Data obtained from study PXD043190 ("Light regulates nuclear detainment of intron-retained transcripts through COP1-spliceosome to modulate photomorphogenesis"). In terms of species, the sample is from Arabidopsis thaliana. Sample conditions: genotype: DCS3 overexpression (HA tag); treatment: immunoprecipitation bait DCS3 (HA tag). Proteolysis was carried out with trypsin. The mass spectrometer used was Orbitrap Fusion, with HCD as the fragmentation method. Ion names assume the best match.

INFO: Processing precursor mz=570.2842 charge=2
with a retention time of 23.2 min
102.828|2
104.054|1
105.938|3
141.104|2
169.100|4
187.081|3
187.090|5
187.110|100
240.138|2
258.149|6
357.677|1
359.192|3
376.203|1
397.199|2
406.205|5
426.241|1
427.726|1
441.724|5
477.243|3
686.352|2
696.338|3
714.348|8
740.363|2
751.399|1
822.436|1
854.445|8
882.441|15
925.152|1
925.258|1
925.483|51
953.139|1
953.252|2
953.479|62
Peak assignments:
m/z 104.054: immonium M
m/z 169.100: y2-H2O
m/z 187.110: y2
m/z 240.138: y3-H2O
m/z 258.149: y3
m/z 357.677: b8^2
m/z 359.192: b3
m/z 397.199: b9-H2O^2
m/z 406.205: b9^2
m/z 426.241: y5
m/z 441.724: b10^2
m/z 477.243: b11^2
m/z 686.352: a8
m/z 696.338: b8-H2O
m/z 714.348: b8
m/z 854.445: a10
m/z 882.441: b10
m/z 925.483: a11
m/z 953.479: b11
Candidate: AMRPGGGSPAAPA
Reliability: 90%
Mods: none; Calculated mass: 1138.5553 Da; Mass error: -1.3 ppm; Measured neutral mass: 1138.554 Da; Termini: one end was not made by the enzyme; Order taken from the database: A1-R3, P4-S8, P12-A13